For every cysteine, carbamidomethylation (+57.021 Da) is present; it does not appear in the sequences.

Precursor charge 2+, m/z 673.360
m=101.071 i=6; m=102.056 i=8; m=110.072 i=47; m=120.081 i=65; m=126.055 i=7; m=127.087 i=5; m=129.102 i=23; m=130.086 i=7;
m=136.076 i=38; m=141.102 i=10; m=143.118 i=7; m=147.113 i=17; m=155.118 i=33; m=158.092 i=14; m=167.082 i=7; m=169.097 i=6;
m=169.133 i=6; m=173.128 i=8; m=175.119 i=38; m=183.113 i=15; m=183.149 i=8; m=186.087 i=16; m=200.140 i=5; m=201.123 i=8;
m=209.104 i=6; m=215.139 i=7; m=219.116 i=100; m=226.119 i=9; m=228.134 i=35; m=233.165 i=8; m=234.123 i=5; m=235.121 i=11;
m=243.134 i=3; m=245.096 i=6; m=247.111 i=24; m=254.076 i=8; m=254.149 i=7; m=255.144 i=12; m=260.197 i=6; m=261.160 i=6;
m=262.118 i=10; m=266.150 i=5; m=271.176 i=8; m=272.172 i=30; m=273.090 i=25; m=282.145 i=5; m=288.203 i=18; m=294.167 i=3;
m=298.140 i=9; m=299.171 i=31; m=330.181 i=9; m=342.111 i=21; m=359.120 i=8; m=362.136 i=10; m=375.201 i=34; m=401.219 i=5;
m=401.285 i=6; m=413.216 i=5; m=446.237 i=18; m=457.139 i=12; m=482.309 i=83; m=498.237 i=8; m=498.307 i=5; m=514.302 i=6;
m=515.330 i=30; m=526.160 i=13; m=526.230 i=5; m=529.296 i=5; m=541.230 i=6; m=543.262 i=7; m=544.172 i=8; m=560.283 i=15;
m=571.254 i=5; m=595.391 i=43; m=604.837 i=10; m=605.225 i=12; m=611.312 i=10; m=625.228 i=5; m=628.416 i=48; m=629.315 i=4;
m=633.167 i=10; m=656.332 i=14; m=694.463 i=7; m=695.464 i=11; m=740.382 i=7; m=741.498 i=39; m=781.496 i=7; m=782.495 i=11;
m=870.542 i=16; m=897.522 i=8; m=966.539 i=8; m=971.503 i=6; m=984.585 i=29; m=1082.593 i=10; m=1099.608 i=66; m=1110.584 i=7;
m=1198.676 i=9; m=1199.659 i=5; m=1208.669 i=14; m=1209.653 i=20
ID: M[Oxidation]VDNEILNILR (99%)
Modified residues: oxidation on M1
Theoretical neutral mass: 1344.7071 Da
Share of listed intensity explained: 34%
Bonds covered: 10 of 10
Protein: NADH dehydrogenase [ubiquinone] 1 beta subcomplex subunit 10 (AAEL801244, A0A1S4F006)
Residues: 76-86
Precursor neutral mass: 1344.705 Da
Ions assigned: 102.06 imm. E, 158.09 y(1)-NH3, 175.12 y(1), 183.11 b(2)-CH4SO, 219.12 a(2), 247.11 b(2), 271.18 y(2)-NH3, 288.20 y(2), 298.14 b(3)-CH4SO, 359.12 internal DNE, 362.14 b(3), 401.29 y(3), 498.31 y(4)-NH3, 515.33 y(4), 605.23 b(5), 628.42 y(5), 741.50 y(6), 870.54 y(7), 984.59 y(8), 1082.59 y(9)-NH3, 1099.61 y(9), 1198.68 y(10)

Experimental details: Source species: Aedes aegypti aegypti. Digestion: trypsin. The instrument was Q Exactive Plus.